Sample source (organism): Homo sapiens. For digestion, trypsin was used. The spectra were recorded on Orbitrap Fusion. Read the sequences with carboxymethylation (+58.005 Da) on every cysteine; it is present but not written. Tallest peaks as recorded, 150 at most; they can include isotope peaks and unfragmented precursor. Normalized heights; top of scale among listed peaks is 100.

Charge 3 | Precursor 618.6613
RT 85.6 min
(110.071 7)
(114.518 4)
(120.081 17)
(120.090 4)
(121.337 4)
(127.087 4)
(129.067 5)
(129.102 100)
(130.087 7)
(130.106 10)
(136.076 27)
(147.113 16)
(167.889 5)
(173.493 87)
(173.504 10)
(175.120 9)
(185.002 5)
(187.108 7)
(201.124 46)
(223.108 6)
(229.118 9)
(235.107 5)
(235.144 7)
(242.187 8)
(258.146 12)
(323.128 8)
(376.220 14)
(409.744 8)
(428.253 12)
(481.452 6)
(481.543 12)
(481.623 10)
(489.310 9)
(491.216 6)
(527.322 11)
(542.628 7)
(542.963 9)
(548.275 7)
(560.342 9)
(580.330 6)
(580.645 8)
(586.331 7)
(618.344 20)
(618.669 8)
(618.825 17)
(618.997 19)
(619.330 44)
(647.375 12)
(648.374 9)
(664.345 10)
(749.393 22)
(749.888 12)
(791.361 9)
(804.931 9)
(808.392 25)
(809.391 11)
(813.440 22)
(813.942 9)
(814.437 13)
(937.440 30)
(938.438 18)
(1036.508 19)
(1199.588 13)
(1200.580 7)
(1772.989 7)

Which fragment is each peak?
147.11: y1 +K
376.22: y3 +TQ
489.31: y4 +L
560.34: y5 +A
647.38: y6 +S
808.39: y7 +C
937.44: y8 +E
1036.51: y9 +V
1199.59: y10 +Y
664.35: y11 2+ +K
749.39: y13 2+ +AV
813.44: y14 2+ +K
542.63: y14 3+
229.12: b2 +DL
428.25: b4 +KA
527.32: b5 +V
409.74: b7 2+ +KY
129.10: y1-H2O
130.09: y1-NH3
258.15: y2-NH3
791.36: y7-NH3
804.93: y14-NH3 2+
201.12: a2
242.19: int LK
136.08: imm(Y)
130.11: y1-H2O iso1
542.96: y14 3+ iso1
648.37: y6 iso1
749.89: y13 2+ iso1
809.39: y7 iso1
813.94: y14 2+ iso1
814.44: y14 2+ iso2
938.44: y8 iso1

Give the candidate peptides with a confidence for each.
1) DLKAVKYVECSALTQK: 99%